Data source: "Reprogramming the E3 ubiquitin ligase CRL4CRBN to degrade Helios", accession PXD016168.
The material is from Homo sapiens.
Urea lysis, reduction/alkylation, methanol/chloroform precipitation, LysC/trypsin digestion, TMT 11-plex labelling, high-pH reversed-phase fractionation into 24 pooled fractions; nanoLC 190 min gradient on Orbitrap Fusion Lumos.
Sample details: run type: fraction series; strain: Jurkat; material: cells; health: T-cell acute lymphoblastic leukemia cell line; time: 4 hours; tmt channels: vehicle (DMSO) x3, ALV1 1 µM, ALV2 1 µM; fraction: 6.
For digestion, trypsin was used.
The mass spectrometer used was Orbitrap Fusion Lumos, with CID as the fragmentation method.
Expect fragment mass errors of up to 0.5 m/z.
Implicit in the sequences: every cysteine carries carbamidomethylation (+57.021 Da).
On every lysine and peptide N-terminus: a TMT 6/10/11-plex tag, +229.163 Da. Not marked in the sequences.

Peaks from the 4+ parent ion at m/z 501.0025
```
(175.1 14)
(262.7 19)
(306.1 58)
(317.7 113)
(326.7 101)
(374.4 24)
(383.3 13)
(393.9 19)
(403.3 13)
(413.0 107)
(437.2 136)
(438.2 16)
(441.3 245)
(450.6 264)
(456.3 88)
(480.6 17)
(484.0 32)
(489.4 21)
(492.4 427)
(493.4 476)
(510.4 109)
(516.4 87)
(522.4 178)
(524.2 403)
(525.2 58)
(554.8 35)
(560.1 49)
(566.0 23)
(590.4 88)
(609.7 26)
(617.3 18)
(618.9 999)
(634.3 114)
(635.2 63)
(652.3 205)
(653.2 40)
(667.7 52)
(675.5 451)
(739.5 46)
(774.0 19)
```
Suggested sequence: VLHHM[Oxidation]GGMAGLQSMMR
Confidence in the match: medium, 80%
Other candidates: VLHHMGGM[Oxidation]AGLQSMMR (very low, 20%)
The fragments leave the site open.
Protein: Signal recognition particle subunit SRP54 (SRP54, P61011)
Fragment matches for the first candidate:
306.1,y2
326.7,y5++
413.0,b10+++
437.2,y3
438.2,y3 13C
450.6,b11+++
489.4,b7++
493.4,b12+++
522.4,b13+++
524.2,y4
525.2,y4 13C
554.8,b8++
590.4,b9++
618.9,b10++
634.3,y5-H2O or y12-H2O++
652.3,y5
653.2,y5 13C
675.5,b11++
739.5,b12++